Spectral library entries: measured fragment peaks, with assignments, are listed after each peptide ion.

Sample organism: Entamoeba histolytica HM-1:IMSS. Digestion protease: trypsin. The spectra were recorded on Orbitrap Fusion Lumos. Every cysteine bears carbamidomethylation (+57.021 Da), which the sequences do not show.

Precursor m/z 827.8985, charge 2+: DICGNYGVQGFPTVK
156.102 3
157.133 3
171.113 2 int PT-CO
175.119 3
181.097 6 int PT-H2O
183.113 3
199.108 5 int PT
201.123 64 a2+
215.139 5
218.059 13 int CG
228.134 3 int VQ
229.118 16 b2+
235.086 6
235.144 7
243.134 5
244.166 5
244.213 15
246.145 4
246.181 13 y2+
250.118 2
263.139 6
268.129 3
274.121 3 int IC
280.165 8 int PTV-H2O
285.155 2 int GVQ
287.081 3
298.140 4
298.175 4 int PTV
300.203 7
304.108 4
315.075 3
332.102 32 int CGN
333.082 2
333.156 3 int QGF
335.134 4 int GNY
342.177 2 int GVQG
347.229 6 y3+
355.161 5
357.213 5
358.209 3
359.139 3
361.154 2 a3+
375.129 3
389.149 10 b3+
426.271 13 y4-H2O+
444.282 100 y4+
446.171 3 b4+
447.130 2
450.142 2
461.251 2
467.170 5
474.198 3
489.246 2
495.166 8 int CGNY
515.190 6
535.161 5
543.185 6 b5-NH3+
552.187 3
560.212 4 b5+
591.350 11 y5+
606.232 3
610.193 3
634.229 5
648.371 30 y6+
678.254 2
705.330 2 y13-NH3++
706.250 3 b6-NH3+
723.276 8 b6+
758.420 5 y7-H2O+
759.404 17 y7-NH3+
763.273 4 b7-NH3+
775.383 2
776.429 26 y7+
780.294 2 b7+
786.417 3
805.360 3
806.349 3
862.344 3 b8-NH3+
865.415 2
875.497 11 y8+
904.424 3
932.519 54 y9+
966.376 3
977.495 2
978.499 3
983.400 2
1019.453 5
1077.563 3 y10-H2O+
1078.566 3 y10-NH3+
1095.582 27 y10+
1166.523 6
1192.600 3 y11-NH3+
1209.626 9 y11+
1249.627 5 y12-NH3+
1266.648 27 y12+
1277.609 2
1295.563 7
1394.630 6
1409.654 4 y13-NH3+
1426.677 11 y13+
Reliability: very high, 99%